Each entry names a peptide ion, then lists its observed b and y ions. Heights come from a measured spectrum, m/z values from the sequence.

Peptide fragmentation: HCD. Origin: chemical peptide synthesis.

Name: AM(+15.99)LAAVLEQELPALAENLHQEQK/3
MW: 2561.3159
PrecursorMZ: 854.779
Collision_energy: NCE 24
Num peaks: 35
147.113 2 y1
219.080 74 b2
275.171 5 y2
332.164 57 b3
403.201 46 b4
474.238 42 b5
532.273 7 y4
548.773 2 y9²⁺
573.307 45 b6
605.315 2 y10²⁺
669.331 8 y5
686.391 17 b7
689.360 28 y12²⁺
745.902 13 y13²⁺
782.416 9 y6
810.423 16 y14²⁺
815.433 7 b8
874.452 26 y15²⁺
896.458 4 y7
938.974 55 y16²⁺
943.492 3 b9
995.516 100 y17²⁺
1025.501 6 y8
1045.050 65 y18²⁺
1072.534 7 b10
1080.568 76 y19²⁺
1096.538 10 y9
1116.087 46 y20²⁺
1172.629 43 y21²⁺
1185.618 3 b11
1209.622 4 y10
1280.659 2 y11
1377.712 35 y12
1490.796 4 y13
1619.839 1 y14

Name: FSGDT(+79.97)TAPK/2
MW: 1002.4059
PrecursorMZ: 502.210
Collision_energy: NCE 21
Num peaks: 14
147.113 4 y1
235.108 53 b2
244.166 24 y2
292.129 1 b3
315.203 4 y3
385.160 3 y7²⁺
407.156 4 b4
416.250 6 y4
428.676 13 y8²⁺
597.264 3 y5
712.291 5 y6
760.255 4 b7
769.313 100 y7
856.345 63 y8

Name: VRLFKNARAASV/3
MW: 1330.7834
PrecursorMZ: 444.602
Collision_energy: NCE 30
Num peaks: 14
118.086 50 y1
205.118 24 y2
256.177 16 b2
369.261 12 b3
379.737 9 b6²⁺
493.306 8 b8²⁺
516.329 37 b4
528.825 10 b9²⁺
564.343 59 b10²⁺
574.331 38 y6
607.859 100 b11²⁺
616.865 14 y11²⁺
644.424 20 b5
688.374 53 y7

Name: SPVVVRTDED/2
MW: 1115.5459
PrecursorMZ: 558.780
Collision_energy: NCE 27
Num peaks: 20
134.045 6 y1
185.092 41 b2
263.087 3 y2
284.160 63 b3
378.114 2 y3
383.229 37 b4
427.740 5 b8²⁺
466.738 7 y8²⁺
479.162 5 y4
482.297 8 b5
492.261 26 b9²⁺
515.264 65 y9²⁺
635.263 24 y5
638.398 5 b6
734.332 85 y6
739.446 4 b7
833.400 100 y7
854.473 7 b8
932.468 62 y8
983.516 6 b9

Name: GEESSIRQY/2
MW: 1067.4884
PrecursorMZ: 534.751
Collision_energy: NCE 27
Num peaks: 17
182.081 13 y1
187.071 84 b2
310.140 5 y2
316.114 16 b3
333.682 2 y5²⁺
377.198 1 y6²⁺
403.146 7 b4
441.719 4 y7²⁺
444.215 2 b8²⁺
466.241 42 y3
490.178 2 b5
579.325 29 y4
666.357 51 y5
753.389 100 y6
759.363 16 b7
882.432 82 y7
887.422 12 b8